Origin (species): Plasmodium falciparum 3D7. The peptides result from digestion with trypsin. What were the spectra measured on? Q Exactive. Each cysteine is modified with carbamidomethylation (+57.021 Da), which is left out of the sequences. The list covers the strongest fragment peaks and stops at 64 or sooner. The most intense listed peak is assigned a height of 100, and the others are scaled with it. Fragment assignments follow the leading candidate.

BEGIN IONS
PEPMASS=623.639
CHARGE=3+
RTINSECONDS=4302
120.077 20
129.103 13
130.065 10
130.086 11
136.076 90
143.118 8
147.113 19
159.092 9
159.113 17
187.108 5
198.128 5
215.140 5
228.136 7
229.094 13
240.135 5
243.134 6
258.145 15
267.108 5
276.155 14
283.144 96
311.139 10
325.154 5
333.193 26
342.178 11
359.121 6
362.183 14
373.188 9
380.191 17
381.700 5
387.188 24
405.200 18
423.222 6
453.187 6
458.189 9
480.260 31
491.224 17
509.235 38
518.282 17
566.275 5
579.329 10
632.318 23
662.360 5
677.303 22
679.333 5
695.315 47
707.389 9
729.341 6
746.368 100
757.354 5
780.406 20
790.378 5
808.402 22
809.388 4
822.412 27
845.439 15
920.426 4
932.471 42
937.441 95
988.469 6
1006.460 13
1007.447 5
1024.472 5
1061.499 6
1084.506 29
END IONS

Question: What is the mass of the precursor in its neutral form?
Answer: That works out to 1867.895 Da: (m/z − 1.00728) × 3.

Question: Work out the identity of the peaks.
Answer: 147.11 is y1 +K, 276.16 is y2 +E, 405.20 is y3 +E, 518.28 is y4 +I, 746.37 is y6 +NN, 845.44 is y7 +V, 423.22 is y7 2+, 932.47 is y8 +S, 243.13 is b2 +EI, 380.19 is b3 +H, 509.24 is b4 +E, 695.32 is b5 +W, 808.40 is b6 +L, 937.44 is b7 +E, 1024.47 is b8 +S, 129.10 is y1-H2O, 130.09 is y1-NH3, 258.15 is y2-H2O, 387.19 is y3-H2O, 729.34 is y6-NH3, 362.18 is b3-H2O, 491.22 is b4-H2O, 677.30 is b5-H2O, 1006.46 is b8-H2O, 215.14 is a2, 780.41 is a6, 159.11 is internal-SV-CO, 187.11 is internal-SV, 228.14 is internal-NI, 229.09 is internal-NN, 267.11 is internal-HE, 342.18 is internal-NNI, 453.19 is internal-HEW, 566.28 is internal-IHEW, 159.09 is immonium W

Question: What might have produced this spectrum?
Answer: EIHEWLESVNNIEEK
Probability: 99%

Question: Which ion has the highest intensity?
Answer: At m/z 746.368: y6, corresponding to the last 6 residues (NNIEEK), charge 1+.

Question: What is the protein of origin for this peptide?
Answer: Apical merozoite protein (PF3D7_0419700, Q8I1P1), residues 177 to 191.